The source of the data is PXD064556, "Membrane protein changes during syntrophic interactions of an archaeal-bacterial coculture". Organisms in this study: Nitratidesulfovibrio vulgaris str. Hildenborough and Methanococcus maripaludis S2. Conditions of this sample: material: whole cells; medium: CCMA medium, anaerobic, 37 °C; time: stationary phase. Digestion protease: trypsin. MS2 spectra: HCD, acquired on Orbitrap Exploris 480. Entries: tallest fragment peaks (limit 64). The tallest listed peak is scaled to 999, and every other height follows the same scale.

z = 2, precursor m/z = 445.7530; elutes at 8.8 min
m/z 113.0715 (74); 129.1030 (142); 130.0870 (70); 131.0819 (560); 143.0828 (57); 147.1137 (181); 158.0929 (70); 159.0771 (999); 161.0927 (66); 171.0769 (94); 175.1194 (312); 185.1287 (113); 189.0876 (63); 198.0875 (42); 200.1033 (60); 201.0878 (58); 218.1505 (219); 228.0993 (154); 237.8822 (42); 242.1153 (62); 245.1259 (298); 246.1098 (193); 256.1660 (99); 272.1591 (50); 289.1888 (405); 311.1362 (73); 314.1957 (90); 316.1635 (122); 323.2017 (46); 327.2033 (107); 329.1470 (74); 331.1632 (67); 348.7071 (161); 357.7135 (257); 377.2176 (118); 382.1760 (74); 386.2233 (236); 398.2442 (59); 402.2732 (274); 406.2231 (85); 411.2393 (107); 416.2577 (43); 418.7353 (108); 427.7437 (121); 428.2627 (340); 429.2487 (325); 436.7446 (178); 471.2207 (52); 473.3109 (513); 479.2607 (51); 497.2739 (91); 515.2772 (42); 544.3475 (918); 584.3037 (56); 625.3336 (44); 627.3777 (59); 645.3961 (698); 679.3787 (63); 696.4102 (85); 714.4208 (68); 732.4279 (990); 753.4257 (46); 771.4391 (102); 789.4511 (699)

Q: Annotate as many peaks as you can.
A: 147.1137 y1 +K, 218.1505 y2 +A, 289.1888 y3 +A, 402.2732 y4 +L, 473.3109 y5 +A, 544.3475 y6 +A, 645.3961 y7 +T, 323.2017 y7++, 732.4279 y8 +S, 789.4511 y9 +G, 159.0771 b2 +TG, 246.1098 b3 +S, 129.1030 y1-H2O, 130.0870 y1-NH3, 272.1591 y3-NH3, 314.1957 y7-H2O++, 714.4208 y8-H2O, 357.7135 y8-H2O++, 771.4391 y9-H2O, 386.2233 y9-H2O++, 228.0993 b3-H2O, 329.1470 b4-H2O, 471.2207 b6-H2O, 584.3037 b7-H2O, 131.0819 a2, 436.7446 prec-H2O++, 143.0828 int AA, 161.0927 int ST-CO, 171.0769 int ST-H2O, 185.1287 int AL, 189.0876 int ST, 256.1660 int AAL, 327.2033 int AALA, 331.1632 int STAA

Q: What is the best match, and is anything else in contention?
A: {"TGSTAALAAK": "near certain"}

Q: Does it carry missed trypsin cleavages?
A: No missed cleavages.

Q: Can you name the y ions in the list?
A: y1, y2, y3, y4, y5, y6, y7, y8 and y9.

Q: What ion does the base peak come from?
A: For m/z 159.0771, the assignment is b2: the first 2 residues (TG), charge 1+.

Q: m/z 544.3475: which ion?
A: m/z 544.3475 = y6; the last 6 residues (AALAAK), charge 1+.